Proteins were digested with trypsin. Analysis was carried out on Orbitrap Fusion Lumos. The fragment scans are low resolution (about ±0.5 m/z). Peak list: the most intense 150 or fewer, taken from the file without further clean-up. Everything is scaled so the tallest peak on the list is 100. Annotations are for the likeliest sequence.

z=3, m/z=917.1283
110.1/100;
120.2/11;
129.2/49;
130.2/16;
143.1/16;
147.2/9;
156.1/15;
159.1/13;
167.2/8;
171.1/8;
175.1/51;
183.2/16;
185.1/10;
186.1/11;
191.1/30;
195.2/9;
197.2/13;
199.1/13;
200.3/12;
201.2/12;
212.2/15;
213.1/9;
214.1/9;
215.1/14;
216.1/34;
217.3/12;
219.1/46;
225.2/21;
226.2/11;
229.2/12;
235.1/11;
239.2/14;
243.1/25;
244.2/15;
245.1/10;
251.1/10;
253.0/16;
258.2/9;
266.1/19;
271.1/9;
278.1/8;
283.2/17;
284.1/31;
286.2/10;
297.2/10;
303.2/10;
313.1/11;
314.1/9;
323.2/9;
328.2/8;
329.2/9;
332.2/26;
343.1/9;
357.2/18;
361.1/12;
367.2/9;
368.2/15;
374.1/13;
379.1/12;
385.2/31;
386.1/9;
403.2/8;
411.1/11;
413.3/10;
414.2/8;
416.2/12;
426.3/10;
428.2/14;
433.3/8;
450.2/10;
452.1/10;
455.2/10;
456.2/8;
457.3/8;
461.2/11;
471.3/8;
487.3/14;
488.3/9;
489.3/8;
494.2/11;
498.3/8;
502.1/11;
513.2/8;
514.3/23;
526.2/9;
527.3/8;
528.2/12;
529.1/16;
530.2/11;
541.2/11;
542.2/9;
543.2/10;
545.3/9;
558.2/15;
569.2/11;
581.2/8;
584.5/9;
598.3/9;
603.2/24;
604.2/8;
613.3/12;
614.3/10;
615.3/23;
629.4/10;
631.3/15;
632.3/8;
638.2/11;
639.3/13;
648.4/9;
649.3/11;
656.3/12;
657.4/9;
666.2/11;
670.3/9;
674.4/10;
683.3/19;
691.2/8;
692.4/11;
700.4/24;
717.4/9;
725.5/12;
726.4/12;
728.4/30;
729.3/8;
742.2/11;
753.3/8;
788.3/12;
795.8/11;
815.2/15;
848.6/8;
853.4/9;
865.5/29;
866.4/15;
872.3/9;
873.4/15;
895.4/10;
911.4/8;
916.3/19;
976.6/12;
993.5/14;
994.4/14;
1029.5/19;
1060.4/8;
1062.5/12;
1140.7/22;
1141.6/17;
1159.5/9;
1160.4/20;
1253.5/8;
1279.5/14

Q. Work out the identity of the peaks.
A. y1 +R (175.1) | y2 +K (303.2) | y3 +L (416.2) | y4 +A (487.3) | y5 +Q (615.3) | y6 +L (728.4) | y7 +H (865.5) | y7^2 (433.3) | y8 +Q (993.5) | y9 +F (1140.7) | b2 +TN (216.1) | b3 +Y (379.1) | b4 +D (494.2) | b5 +H (631.3) | b8^2 +PNA (457.3) | b10 +MD (1159.5) | b12^2 +HS (692.4) | y2-NH3 (286.2) | y5-NH3 (598.3) | b2-NH3 (199.1) | b3-H2O (361.1) | b8-H2O (895.4) | immonium H (110.1) | y6 iso1 (729.3) | y7 iso1 (866.4) | y9 iso1 (1141.6)

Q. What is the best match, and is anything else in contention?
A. TNYDHPNAMDHSLLFQHLQALKR
Estimated probability: 0.99

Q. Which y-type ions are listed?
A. y1, y2, y3, y4, y5, y6, y7, y8 and y9.